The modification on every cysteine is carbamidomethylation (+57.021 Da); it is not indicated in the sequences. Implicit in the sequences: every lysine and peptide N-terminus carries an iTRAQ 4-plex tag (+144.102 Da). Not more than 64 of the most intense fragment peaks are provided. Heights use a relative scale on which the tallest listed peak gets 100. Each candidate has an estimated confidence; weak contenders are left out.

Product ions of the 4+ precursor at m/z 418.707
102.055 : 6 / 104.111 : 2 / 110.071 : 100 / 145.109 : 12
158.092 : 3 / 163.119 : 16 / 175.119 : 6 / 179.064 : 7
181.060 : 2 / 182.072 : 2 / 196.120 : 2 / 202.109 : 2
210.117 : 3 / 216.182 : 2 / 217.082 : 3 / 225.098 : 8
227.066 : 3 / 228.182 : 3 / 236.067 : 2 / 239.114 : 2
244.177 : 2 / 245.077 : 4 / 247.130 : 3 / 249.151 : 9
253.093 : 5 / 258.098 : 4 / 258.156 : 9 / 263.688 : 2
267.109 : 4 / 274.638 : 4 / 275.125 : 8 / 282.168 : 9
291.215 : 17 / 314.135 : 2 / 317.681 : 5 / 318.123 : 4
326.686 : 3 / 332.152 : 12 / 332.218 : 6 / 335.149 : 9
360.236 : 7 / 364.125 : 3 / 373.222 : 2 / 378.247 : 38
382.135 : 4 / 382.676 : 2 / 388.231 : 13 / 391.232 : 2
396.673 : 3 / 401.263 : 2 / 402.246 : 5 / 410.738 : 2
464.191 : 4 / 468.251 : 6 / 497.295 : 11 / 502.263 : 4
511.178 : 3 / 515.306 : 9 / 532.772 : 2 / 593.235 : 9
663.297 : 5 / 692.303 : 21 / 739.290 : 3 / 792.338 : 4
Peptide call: HHEDEIDHHSK
ID confidence: 99%
Alternative assignments: none close
Modified residues: only the fixed ones
Explained intensity: 67%
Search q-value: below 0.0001
Protein: ATPase inhibitor, mitochondrial (Atp5if1, O35143)
Protein positions: 73-83
Taxon: Mus musculus
Identified fragments: y1 = 291.215 | y2 = 378.247 | y3 = 515.306 | y3++ = 258.156 | y4++ = 326.686 | b1 = 282.168 | b2++ = 210.117 | b3++ = 274.638 | b4 = 663.297 | b4++ = 332.152 | b5 = 792.338 | b5++ = 396.673 | y2-H2O = 360.236 | y3-H2O = 497.295 | y3-H2O++ = 249.151 | y4-H2O++ = 317.681 | a2 = 391.232 | internal ED-CO = 217.082 | internal HS = 225.098 | internal ED-H2O = 227.066 | internal HE-CO = 239.114 | internal ED = 245.077 | internal HH-CO = 247.130 | internal DH = 253.093 | internal HE = 267.109 | internal HH = 275.125 | internal HED-H2O = 364.125 | internal HED = 382.135 | internal HEDE = 511.178 | imm E = 102.055 | imm H = 110.071 | whole tag = 145.109

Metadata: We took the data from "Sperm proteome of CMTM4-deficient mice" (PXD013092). Sample origin: Mus musculus. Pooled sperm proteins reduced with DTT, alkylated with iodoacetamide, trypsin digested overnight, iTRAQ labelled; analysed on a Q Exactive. The sample: material: sperm; itraq mix: Cmtm4 knockout and wild type. The protein sample was treated with trypsin for digestion. The mass spectrometer was Q Exactive.